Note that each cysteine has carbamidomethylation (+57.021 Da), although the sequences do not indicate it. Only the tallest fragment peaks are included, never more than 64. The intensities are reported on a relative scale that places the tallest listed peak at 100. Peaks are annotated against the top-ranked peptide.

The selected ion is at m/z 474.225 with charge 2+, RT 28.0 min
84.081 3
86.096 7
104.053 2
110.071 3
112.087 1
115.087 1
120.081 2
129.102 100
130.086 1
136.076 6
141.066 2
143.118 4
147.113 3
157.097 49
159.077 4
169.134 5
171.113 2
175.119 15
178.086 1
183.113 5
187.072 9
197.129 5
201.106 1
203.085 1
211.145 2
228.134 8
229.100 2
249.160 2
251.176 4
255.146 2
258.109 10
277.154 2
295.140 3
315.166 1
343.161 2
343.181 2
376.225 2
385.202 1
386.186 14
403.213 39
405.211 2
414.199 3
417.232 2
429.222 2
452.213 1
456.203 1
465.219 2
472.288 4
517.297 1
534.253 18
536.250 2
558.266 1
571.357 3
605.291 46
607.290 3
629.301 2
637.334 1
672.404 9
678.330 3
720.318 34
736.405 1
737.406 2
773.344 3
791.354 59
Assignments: 175.119 (y1 +R) | 403.213 (y3 +PM) | 534.253 (y4 +M) | 605.291 (y5 +A) | 720.318 (y6 +D) | 791.354 (y7 +A) | 157.097 (b2 +GV) | 228.134 (b3 +A) | 343.161 (b4 +D) | 414.199 (b5 +A) | 385.202 (y3-H2O) | 386.186 (y3-NH3) | 129.102 (a2) | 315.166 (a4) | 465.219 (prec-H2O++) | 143.118 (internal VA-CO) | 159.077 (internal AD-CO) | 171.113 (internal VA) | 187.072 (internal AD) | 201.106 (internal MP-CO) | 203.085 (internal AM) | 229.100 (internal MP) | 258.109 (internal ADA) | 104.053 (imm M) | 112.087 (imm R-NH3)
Assignment: GVADAMPMR (99%)
Chemical formula: C38H66N12O12S2
Calculated monoisotopic mass: 946.4365 Da
Matched intensity: 80%
Order not fixed by the main ion series: G1-V2, P7-M8

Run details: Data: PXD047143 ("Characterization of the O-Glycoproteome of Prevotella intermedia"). The sample was sourced from Prevotella intermedia ATCC 25611 = DSM 20706. The sample: strain: ATCC 25611. The proteins were cleaved with trypsin. The measurements were made on Orbitrap Fusion Lumos.